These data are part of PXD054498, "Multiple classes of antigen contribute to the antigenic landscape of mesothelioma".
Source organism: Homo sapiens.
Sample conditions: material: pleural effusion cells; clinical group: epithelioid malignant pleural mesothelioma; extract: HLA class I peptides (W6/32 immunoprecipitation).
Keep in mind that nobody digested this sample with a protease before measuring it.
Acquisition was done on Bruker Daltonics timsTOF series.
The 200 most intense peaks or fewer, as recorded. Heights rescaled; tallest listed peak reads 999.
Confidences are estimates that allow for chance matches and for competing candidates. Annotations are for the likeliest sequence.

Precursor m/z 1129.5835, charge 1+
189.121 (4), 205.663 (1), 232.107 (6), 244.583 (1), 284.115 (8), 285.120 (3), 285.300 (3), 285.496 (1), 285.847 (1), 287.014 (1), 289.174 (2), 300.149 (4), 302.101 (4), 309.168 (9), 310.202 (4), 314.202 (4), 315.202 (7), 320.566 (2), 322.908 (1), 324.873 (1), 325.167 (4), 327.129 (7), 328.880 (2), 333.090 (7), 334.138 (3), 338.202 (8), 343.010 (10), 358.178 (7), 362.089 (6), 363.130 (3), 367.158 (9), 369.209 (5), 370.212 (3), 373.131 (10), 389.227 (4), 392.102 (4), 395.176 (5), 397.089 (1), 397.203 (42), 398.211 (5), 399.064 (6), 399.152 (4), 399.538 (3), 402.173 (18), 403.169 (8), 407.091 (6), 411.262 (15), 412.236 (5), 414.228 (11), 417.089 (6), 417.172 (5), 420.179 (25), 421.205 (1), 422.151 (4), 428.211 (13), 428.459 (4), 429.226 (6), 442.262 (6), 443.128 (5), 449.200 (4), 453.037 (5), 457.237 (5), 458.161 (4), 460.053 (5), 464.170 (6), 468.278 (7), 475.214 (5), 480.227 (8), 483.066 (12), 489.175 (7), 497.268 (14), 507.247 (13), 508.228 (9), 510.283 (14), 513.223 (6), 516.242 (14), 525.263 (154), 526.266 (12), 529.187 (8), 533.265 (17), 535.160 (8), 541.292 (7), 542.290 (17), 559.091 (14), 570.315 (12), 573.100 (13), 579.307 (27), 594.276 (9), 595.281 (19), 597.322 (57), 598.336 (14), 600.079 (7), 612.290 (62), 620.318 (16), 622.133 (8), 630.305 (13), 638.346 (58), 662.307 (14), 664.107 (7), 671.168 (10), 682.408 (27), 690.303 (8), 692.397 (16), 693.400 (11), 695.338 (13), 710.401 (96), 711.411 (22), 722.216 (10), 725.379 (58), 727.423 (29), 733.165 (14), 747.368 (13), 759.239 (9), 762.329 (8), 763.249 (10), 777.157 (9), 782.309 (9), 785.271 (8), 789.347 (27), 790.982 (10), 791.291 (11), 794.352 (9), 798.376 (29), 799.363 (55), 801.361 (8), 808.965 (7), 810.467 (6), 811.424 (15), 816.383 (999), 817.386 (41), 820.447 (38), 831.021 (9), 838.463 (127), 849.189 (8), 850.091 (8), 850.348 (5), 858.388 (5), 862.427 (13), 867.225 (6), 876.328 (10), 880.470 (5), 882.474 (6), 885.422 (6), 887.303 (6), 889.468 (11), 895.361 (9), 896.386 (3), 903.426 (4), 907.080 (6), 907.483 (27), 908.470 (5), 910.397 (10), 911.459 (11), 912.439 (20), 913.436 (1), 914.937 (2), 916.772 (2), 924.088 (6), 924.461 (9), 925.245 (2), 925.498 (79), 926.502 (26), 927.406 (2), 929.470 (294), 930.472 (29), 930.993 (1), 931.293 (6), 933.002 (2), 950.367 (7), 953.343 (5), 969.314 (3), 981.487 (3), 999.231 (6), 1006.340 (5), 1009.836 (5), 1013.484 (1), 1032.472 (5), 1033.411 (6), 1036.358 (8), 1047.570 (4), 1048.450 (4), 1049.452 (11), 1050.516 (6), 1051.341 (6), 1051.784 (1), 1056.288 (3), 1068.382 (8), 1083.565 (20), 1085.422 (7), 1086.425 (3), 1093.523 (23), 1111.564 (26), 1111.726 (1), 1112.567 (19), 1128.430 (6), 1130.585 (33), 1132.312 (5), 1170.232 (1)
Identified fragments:
300.15	internal-GEL
314.20	b3
397.20	internal-LPGE
398.21	internal-LPGE isotope
402.17	y3-H2O
403.17	y3-H2O isotope
411.26	b4
420.18	y3
428.21	internal-GELQ
468.28	b5
525.26	internal-PGELQ
526.27	internal-PGELQ isotope
533.27	y4
579.31	b6-H2O
597.32	b6
612.29	internal-PGELQS
662.31	y5
682.41	a7
692.40	b7-H2O
693.40	b7-H2O isotope
710.40	b7
711.41	b7 isotope
798.38	y7-H2O
799.36	y7-NH3
810.47	a8
816.38	y7
817.39	y7 isotope
820.45	b8-H2O
838.46	b8
907.48	b9-H2O
908.47	b9-NH3
911.46	y8-H2O
912.44	y8-NH3
913.44	y8-NH3 isotope
925.50	b9
926.50	b9 isotope
929.47	y8
930.47	y8 isotope
1111.56	precursor-H2O
1112.57	precursor-H2O isotope
Putative IDs:
  TVLPGELQSW [0.99]
Mods: none
Theoretical neutral mass: 1128.5815 Da
Precursor error: -4.7 ppm
Explained intensity: 67%
Bond coverage: 8 of 9
Source protein: Zinc finger protein 202 (ZNF202, O95125)
Position in protein: 96-105
Measured neutral mass: 1128.576 Da
Order taken from the database: T1-V2